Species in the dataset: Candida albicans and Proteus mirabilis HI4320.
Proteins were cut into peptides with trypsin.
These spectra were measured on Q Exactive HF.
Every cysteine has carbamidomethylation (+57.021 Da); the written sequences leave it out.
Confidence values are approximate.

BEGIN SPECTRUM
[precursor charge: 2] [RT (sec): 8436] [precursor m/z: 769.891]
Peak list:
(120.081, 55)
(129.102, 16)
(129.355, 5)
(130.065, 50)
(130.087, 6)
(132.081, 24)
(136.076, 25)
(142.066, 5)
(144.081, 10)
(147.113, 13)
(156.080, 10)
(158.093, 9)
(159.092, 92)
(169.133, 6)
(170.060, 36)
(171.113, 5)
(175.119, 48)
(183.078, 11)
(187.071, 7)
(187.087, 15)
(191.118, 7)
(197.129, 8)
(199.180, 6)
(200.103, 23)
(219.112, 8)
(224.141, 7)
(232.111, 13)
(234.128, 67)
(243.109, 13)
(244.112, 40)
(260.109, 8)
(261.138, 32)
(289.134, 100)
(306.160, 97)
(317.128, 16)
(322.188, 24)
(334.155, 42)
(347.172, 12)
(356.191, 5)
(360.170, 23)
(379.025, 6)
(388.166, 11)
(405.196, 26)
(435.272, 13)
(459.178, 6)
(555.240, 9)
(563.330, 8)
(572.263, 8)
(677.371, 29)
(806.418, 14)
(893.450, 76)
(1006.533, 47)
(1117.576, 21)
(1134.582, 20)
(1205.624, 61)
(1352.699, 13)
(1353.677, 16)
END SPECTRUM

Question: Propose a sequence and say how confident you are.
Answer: WFAQLSENQIFR (0.99)

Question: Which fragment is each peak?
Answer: {"306.160": "a(2)", "159.092": "W immonium", "893.450": "y(7)", "1205.624": "y(10)", "120.081": "F immonium", "175.119": "y(1)", "1006.533": "y(8)", "334.155": "b(2)", "677.371": "y(5)", "405.196": "b(3)", "322.188": "y(2)", "200.103": "int AQ", "1117.576": "y(9)-NH3", "1134.582": "y(9)", "806.418": "y(6)", "435.272": "y(3)", "1352.699": "y(11)", "243.109": "int NQ", "347.172": "int FAQ", "158.093": "y(1)-NH3", "563.330": "y(4)", "219.112": "int FA", "191.118": "int FA-CO", "356.191": "int NQI"}

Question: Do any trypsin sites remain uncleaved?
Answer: Zero missed sites.

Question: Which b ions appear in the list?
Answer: b2 and b3.

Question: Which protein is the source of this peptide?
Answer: Glutathione S-transferase (PMI0668, B4ET07, Proteus mirabilis), residues 187 to 198.

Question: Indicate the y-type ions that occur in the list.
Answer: y1, y2, y3, y4, y5, y6, y7, y8, y9, y10 and y11.